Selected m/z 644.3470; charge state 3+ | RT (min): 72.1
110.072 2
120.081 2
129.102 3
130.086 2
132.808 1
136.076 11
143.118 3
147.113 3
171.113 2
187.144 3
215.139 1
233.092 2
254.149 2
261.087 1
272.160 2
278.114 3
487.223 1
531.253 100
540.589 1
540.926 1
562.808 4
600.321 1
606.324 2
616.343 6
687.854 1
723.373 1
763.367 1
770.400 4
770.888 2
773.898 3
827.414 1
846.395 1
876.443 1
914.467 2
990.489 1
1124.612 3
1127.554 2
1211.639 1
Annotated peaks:
m/z 147.113: y1 +K
m/z 914.467: y9
m/z 1124.612: y11 +PL
m/z 562.808: y11(2+)
m/z 1211.639: y12 +S
m/z 606.324: y12(2+)
m/z 687.854: y13(2+) +Y
m/z 723.373: y14(2+) +A
m/z 773.898: y15(2+) +T
m/z 171.113: b2 +GI
m/z 272.160: b3 +T
m/z 129.102: y1-H2O
m/z 130.086: y1-NH3
m/z 254.149: b3-H2O
m/z 143.118: a2
m/z 136.076: Y immonium
Best candidate: GITITAYSPLGSPDRPSAK
Confidence: confident, 99%
Calculated monoisotopic mass: 1930.0160 Da
Cleavages seen: 9 of 18
Order not shown by the fragments: G1-I2, P9-L10, G11-A18

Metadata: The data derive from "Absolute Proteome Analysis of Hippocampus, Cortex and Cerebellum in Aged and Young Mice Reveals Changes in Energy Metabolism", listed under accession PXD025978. Sample from Mus musculus. Protease used: trypsin. The measurements used Q Exactive HF as the mass spectrometer and HCD for fragmentation.